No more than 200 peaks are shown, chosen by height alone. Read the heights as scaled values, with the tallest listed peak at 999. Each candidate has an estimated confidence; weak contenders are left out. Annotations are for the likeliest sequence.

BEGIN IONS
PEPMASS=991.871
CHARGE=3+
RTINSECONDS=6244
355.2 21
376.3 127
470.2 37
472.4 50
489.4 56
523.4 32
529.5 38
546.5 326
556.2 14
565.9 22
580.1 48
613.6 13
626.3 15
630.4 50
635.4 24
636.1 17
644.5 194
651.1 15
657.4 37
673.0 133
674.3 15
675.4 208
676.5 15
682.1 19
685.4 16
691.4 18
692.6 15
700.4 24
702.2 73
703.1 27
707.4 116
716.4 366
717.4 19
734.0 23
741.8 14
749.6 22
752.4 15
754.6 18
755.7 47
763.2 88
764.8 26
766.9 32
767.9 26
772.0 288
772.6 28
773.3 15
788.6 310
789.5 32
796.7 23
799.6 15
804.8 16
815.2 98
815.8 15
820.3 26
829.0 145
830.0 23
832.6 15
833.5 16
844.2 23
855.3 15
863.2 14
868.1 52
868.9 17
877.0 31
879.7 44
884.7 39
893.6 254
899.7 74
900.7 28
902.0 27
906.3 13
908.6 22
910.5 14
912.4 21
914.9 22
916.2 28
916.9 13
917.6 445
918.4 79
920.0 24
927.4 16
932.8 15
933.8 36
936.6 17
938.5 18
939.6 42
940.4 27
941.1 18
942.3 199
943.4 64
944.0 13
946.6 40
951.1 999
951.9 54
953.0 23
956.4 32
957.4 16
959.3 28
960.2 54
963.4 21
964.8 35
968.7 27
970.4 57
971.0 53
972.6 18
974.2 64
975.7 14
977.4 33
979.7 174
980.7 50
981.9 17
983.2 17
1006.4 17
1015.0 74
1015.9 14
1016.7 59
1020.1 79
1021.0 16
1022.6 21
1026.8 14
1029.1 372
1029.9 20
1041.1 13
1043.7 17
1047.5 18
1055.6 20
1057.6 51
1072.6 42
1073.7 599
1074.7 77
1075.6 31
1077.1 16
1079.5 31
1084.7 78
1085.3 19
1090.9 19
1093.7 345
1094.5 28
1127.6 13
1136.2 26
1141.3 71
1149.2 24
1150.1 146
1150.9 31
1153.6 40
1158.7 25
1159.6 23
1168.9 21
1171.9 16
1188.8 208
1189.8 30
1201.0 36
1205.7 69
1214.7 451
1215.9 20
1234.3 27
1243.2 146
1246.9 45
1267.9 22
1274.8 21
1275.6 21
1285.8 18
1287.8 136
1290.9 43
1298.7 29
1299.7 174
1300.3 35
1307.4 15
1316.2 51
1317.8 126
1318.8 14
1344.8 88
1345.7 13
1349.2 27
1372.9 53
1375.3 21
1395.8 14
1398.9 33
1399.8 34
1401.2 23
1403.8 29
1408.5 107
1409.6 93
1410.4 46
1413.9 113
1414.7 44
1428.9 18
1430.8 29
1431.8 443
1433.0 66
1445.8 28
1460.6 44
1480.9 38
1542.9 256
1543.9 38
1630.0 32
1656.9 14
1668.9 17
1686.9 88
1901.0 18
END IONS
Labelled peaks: y1 = 376.3 | y2 = 489.4 | y3 = 546.5 | b7²⁺ = 644.5 | b8²⁺ = 673.0 | y4 = 675.4 | y4 iso1 = 676.5 | b9-H2O²⁺ = 707.4 | b9²⁺ = 716.4 | y12-H2O²⁺ = 763.2 | y12²⁺ = 772.0 | y5 = 788.6 | y5 iso1 = 789.5 | b11²⁺ = 829.0 | b12²⁺ = 893.6 | y15²⁺ = 908.6 | y6 = 917.6 | y6 iso1 = 918.4 | b13-H2O²⁺ = 942.3 | b13²⁺ = 951.1 | b14²⁺ = 979.7 | y7 = 1016.7 | b15²⁺ = 1029.1 | y8-H2O = 1055.6 | b5 = 1057.6 | y8 = 1073.7 | y8 iso1 = 1074.7 | b16²⁺ = 1093.7 | b17²⁺ = 1150.1 | b6 = 1158.7 | b6 iso1 = 1159.6 | y9 = 1188.8 | y9 iso1 = 1189.8 | b18²⁺ = 1214.7 | b19²⁺ = 1243.2 | b7 = 1287.8 | b20²⁺ = 1299.7 | y20²⁺ = 1316.2 | y10 = 1317.8 | y10 iso1 = 1318.8 | b8 = 1344.8 | b8 iso1 = 1345.7 | b9-H2O = 1413.9 | b9-H2O iso1 = 1414.7 | b9 = 1431.8 | b9 iso1 = 1433.0 | y11 = 1445.8 | y12 = 1542.9 | y12 iso1 = 1543.9 | y14 = 1686.9
Ranking:
- [+229.1629]-IK[+229.1629]NENTEGSPQEDGVELEGLK[+229.1629]	99%
Explained intensity: 66%
Cleavages seen: 17 of 20
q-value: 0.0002
Source protein: DNA topoisomerase 2-alpha (TOP2A, P11388)
Position in protein: 1239-1259
Organism: Homo sapiens

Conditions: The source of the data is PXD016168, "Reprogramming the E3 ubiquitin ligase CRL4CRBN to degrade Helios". Source species: Homo sapiens. The sample: run type: fraction series; strain: Jurkat; material: cells; health: T-cell acute lymphoblastic leukemia cell line; time: 4 hours; tmt channels: vehicle (DMSO) x3, ALV1 1 µM, ALV2 1 µM; fraction: 15. Digestion protease: trypsin. The spectra come from Orbitrap Fusion Lumos, and fragmentation was by CID. Fragments were measured at unit resolution, so match them within 0.5 m/z.